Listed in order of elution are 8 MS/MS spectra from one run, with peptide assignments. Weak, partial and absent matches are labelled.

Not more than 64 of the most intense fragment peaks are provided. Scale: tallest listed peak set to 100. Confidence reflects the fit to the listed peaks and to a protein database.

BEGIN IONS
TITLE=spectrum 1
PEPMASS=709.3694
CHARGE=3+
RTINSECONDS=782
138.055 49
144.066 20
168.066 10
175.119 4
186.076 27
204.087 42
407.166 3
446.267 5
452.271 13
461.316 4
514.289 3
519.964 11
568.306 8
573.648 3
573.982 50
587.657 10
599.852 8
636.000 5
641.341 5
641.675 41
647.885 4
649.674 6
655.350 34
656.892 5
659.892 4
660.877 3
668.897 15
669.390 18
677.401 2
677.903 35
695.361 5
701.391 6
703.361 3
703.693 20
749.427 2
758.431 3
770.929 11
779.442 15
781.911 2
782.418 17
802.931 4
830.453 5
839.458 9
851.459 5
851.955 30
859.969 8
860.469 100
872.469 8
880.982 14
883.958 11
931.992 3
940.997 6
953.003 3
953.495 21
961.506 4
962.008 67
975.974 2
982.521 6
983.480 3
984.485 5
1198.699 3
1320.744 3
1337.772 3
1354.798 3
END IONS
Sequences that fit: none found

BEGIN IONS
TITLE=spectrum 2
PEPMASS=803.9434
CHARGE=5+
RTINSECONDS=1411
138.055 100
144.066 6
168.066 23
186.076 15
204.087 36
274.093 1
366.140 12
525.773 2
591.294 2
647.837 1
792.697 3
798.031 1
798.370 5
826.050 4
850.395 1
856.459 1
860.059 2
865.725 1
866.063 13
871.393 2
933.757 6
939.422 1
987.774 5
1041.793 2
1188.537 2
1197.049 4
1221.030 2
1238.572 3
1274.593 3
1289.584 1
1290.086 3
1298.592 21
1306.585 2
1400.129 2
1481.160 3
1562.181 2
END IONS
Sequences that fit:
1. [+304.2071]-RHEEGHMLN[+1622.5816]C[+57.0215]TC[+57.0215]FGQGR [0.90]
Calculated mass: 4014.6724 Da | Bond coverage: 4 of 16
Assignments: 138.055 (HexNAc fragment); 144.066 (HexNAc fragment); 168.066 (HexNAc-2H2O); 186.076 (HexNAc-H2O); 204.087 (HexNAc); 366.140 (HexHexNAc); 525.773 (b6++); 591.294 (b7++); 647.837 (b8++); 798.370 (Y0+++); 856.459 (b4); 866.063 (Y1+++); 933.757 (Y2+++); 987.774 (Y3+++); 1041.793 (Y4+++); 1197.049 (Y0++); 1298.592 (Y1++); 1400.129 (Y2++); 1481.160 (Y3++); 1562.181 (Y4++)

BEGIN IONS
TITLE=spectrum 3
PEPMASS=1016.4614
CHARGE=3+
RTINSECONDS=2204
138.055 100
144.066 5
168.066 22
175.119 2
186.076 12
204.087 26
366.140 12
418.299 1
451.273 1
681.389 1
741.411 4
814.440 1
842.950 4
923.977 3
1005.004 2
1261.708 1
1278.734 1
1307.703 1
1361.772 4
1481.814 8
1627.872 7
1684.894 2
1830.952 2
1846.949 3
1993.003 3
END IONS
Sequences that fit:
1. [+304.2071]-LVSGN[+1768.6395]LTDR [0.90]
Calculated mass: 3046.3659 Da | Bond coverage: 2 of 8
Assignments: 138.055 (HexNAc fragment); 144.066 (HexNAc fragment); 168.066 (HexNAc-2H2O); 175.119 (y1); 186.076 (HexNAc-H2O); 204.087 (HexNAc); 366.140 (HexHexNAc); 418.299 (b1); 741.411 (Y1++); 814.440 (Y1+Fuc++); 842.950 (Y2++); 923.977 (Y3++); 1005.004 (Y4++); 1278.734 (Y0); 1481.814 (Y1); 1627.872 (Y1+Fuc); 1684.894 (Y2); 1830.952 (Y2+Fuc); 1846.949 (Y3)

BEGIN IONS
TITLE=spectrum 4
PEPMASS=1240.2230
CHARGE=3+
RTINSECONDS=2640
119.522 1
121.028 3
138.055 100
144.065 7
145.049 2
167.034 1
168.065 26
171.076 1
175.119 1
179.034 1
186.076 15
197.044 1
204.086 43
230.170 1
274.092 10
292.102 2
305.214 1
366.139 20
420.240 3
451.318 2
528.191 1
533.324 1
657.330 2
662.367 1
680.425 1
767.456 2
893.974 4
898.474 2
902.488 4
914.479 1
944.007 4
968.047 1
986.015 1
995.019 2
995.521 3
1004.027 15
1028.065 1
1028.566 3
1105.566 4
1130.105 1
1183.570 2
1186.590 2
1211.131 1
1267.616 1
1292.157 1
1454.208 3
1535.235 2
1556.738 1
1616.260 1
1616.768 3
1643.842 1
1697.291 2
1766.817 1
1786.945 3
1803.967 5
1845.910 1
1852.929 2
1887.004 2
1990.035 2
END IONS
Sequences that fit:
1. [+304.2071]-DIENFN[+1913.6770]STQK[+304.2071] picked at isotope +1 [0.90]
Calculated mass: 3716.6430 Da | Bond coverage: 7 of 9
Assignments: 138.055 (HexNAc fragment); 144.065 (HexNAc fragment); 168.065 (HexNAc-2H2O); 186.076 (HexNAc-H2O); 204.086 (HexNAc); 274.092 (NeuAc-H2O); 292.102 (NeuAc); 305.214 (tag ion); 366.139 (HexHexNAc); 420.240 (b1); 451.318 (y1); 528.191 (Hex2HexNAc); 533.324 (b2); 662.367 (b3); 680.425 (y3); 767.456 (y4); 902.488 (Y0++); 1004.027 (Y1++); 1028.566 (y6); 1105.566 (Y2++); 1186.590 (Y3++); 1267.616 (Y4++); 1803.967 (Y0)

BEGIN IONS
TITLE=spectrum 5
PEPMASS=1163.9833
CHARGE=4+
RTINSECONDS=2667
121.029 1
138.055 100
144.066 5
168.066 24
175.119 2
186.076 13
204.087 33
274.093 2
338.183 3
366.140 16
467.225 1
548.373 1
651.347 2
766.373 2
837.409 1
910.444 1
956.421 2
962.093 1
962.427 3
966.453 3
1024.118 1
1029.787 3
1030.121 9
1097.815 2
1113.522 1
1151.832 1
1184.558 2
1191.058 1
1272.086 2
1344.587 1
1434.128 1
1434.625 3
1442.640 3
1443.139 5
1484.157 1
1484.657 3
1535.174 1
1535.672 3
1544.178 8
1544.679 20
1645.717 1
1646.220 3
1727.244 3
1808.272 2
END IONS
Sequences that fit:
1. [+304.2071]-AC[+57.0215]TEAEFAC[+57.0215]HSYNEC[+57.0215]VALEYR, glycosylated (about 1769 Da of glycan, composition uncertain) [0.90]
Assignments: 138.055 (HexNAc fragment); 144.066 (HexNAc fragment); 168.066 (HexNAc-2H2O); 175.119 (y1); 186.076 (HexNAc-H2O); 204.087 (HexNAc); 338.183 (y2); 366.140 (HexHexNAc); 467.225 (y3); 651.347 (y5); 766.373 (b4); 837.409 (b5); 910.444 (y7); 962.093 (Y0+++); 962.427 (Y0+++ 13C); 966.453 (b6); 1029.787 (Y1+++); 1030.121 (Y1+++ 13C); 1113.522 (b7); 1184.558 (b8); 1344.587 (b9); 1442.640 (Y0++); 1443.139 (Y0++ 13C); 1544.178 (Y1++); 1544.679 (Y1++ 13C); 1645.717 (Y2++); 1646.220 (Y2++ 13C)

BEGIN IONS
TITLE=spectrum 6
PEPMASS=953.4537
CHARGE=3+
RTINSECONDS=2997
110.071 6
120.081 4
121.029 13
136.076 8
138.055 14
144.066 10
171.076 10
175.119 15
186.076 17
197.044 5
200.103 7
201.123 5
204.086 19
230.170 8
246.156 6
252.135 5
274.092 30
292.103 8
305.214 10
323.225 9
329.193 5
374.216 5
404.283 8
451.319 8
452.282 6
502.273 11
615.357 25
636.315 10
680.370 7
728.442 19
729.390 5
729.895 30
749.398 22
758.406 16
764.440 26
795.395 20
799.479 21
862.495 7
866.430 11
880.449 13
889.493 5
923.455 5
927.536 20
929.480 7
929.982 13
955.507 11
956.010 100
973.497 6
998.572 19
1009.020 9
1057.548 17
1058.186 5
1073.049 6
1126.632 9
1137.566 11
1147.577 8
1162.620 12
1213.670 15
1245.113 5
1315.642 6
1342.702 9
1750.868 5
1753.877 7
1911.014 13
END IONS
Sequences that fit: no peptide assigned

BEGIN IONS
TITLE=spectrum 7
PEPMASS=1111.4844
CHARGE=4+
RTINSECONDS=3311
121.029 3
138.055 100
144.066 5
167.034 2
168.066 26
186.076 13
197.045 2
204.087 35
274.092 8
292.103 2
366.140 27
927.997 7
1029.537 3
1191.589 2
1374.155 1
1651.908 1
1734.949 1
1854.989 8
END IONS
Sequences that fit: not identified

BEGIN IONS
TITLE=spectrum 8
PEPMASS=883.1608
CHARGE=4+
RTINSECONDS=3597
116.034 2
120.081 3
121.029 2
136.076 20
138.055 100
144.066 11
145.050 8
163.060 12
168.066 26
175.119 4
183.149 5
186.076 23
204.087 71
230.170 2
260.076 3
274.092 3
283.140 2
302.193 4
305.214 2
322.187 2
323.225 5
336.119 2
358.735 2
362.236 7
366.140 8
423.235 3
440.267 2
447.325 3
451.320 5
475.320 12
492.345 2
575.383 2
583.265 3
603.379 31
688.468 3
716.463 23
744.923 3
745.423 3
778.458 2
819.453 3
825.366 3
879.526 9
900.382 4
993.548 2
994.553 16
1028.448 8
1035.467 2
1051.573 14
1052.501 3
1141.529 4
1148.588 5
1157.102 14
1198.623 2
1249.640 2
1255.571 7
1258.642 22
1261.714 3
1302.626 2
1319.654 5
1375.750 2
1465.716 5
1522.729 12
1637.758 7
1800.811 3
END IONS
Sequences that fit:
1. [+304.2071]-GIQLYDGPINIQNC[+57.0215]TFR plus an N-glycan near 1216 Da; its composition is open [0.90]
Assignments: 120.081 (Imm-F); 136.076 (Imm-Y); 138.055 (HexNAc fragment); 144.066 (HexNAc fragment); 168.066 (HexNAc-2H2O); 175.119 (y1); 186.076 (HexNAc-H2O); 204.087 (HexNAc); 305.214 (tag ion); 322.187 (y2); 336.119 (int(YDG)); 362.236 (b1); 366.140 (HexHexNAc); 423.235 (y3); 447.325 (a2); 475.320 (b2); 575.383 (a3); 583.265 (y4); 603.379 (b3); 688.468 (a4); 716.463 (b4); 825.366 (y6); 879.526 (b5); 994.553 (b6); 1035.467 (y8-NH3); 1051.573 (b7); 1052.501 (y8); 1157.102 (Y0++); 1258.642 (Y1++); 1261.714 (b9); 1302.626 (y11-NH3); 1319.654 (y11); 1375.750 (b10)

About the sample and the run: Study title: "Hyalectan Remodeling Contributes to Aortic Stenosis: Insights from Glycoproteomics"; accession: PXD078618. Taxonomy: Homo sapiens. Conditions of this sample: material: aortic valve leaflet; extract: guanidine HCl extract, glycopeptide enriched (HILIC-Z); multiplexed groups: control valve, noncalcified and calcified regions of diseased valve, pooled reference. Protein cleavage by trypsin. Acquisition details: instrument Orbitrap Ascend, fragmentation HCD.